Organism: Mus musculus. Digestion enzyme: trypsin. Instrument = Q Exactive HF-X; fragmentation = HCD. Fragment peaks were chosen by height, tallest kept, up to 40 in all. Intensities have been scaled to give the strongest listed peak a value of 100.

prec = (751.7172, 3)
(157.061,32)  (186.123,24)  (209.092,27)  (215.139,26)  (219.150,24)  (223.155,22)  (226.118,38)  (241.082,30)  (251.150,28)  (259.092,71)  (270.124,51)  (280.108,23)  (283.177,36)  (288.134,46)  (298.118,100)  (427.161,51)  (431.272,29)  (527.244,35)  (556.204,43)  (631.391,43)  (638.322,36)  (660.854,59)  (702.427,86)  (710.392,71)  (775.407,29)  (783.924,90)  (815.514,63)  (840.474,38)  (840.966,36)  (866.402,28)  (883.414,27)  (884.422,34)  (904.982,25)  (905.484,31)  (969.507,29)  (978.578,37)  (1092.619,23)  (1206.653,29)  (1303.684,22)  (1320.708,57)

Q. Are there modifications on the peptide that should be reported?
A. Modifications to report: none.

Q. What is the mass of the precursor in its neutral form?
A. 2252.130 Da, the result of (m/z minus 1.00728) times 3.

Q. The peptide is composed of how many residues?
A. 18 amino acid residues.

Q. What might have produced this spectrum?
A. EWEELFVNNNYLATVRQK 0.99

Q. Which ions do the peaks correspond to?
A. {"241.08": "int. EE-H2O", "259.09": "int. EE", "288.13": "a2", "298.12": "b2-H2O", "427.16": "b3-H2O", "431.27": "y3", "556.20": "b4-H2O", "631.39": "y5", "660.85": "y11^2", "702.43": "y6", "710.39": "y12^2", "775.41": "y13-NH3^2", "783.92": "y13^2", "815.51": "y7", "840.47": "y14^2", "904.98": "y15^2", "905.48": "y15^2 iso1", "969.51": "y16^2", "978.58": "y8", "1092.62": "y9", "1206.65": "y10", "1303.68": "y11-NH3", "1320.71": "y11"}

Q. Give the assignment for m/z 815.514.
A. m/z 815.514 is labelled y7, which refers to the last 7 residues (LATVRQK), charge 1+.

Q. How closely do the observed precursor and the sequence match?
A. theoretical_mz=751.7148; error=+3.2 ppm.

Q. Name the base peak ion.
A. The peak at m/z 298.118 comes from b2-H2O, that is, the first 2 residues (EW), charge 1+ after loss of water.

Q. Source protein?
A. TBC1 domain family member 5 (Tbc1d5, Q80XQ2), residues 58 to 75; it is shared, with other genes numbering 1.